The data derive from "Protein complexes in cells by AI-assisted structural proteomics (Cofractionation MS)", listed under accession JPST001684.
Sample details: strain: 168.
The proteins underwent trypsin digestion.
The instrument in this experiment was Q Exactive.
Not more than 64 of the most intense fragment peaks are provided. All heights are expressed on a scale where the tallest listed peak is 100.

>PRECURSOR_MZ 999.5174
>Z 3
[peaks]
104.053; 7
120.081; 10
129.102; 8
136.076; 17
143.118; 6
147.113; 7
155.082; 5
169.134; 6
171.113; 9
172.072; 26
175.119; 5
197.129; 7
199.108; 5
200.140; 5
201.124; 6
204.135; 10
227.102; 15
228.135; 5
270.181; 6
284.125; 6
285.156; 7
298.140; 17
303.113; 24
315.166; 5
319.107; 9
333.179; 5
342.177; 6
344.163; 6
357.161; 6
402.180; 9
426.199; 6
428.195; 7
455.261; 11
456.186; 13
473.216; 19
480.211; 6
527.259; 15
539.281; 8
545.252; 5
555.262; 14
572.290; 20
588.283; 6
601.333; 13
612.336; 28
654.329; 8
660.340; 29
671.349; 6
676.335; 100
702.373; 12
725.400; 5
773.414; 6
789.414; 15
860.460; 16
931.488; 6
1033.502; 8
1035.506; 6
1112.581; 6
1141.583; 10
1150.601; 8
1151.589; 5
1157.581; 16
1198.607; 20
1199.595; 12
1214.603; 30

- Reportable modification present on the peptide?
  Yes, modified as follows: oxidation on M28.

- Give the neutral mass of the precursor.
  The neutral mass is 2995.530 Da, from (m/z − 1.00728) × 3.

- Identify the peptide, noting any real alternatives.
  {"GNMVAVVTDGTAVLGLGNIGPEAALPVM(+15.99)EGK": "confident, 99%"}

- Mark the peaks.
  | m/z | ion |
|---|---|
| 676.335 | y6+ |
| 1214.603 | y12+ |
| 612.336 | y6-CH4SO+ |
| 172.072 | b2+ |
| 303.113 | b3+ |
| 572.290 | b6+ |
| 473.216 | b5+ |
| 298.140 | int PEA |
| 1157.581 | y11+ |
| 860.460 | y8+ |
| 227.102 | int PE |
| 789.414 | y7+ |
| 555.262 | b6-NH3+ |
| 456.186 | b5-NH3+ |
| 204.135 | y2+ |
| 171.113 | int VA |
| 402.180 | b4+ |
| 654.329 | b7-NH3+ |
| 129.102 | y1-H2O+ |
| 104.053 | Imm-M |
| 285.156 | int LGN |
| 197.129 | int PV |
| 147.113 | y1+ |
| 270.181 | int VAV |
| 931.488 | y9+ |
| 284.125 | int GPE |
| 342.177 | int GLGN |
| 480.211 | y4+ |
| 671.349 | b7+ |
| 169.134 | int PV-CO |
| 344.163 | int PVM(+15.99) |
| 201.124 | int VT |
| 143.118 | int VA-CO |
| 315.166 | y3-H2O+ |
| 228.135 | int NI |
| 333.179 | y3+ |
| 155.082 | int GP |
| 199.108 | int PE-CO |
| 200.140 | int NI-CO |

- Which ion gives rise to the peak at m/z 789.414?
  The peak at m/z 789.414 is y7+: the last 7 residues (LPVMEGK), charge 1+.

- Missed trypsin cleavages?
  No.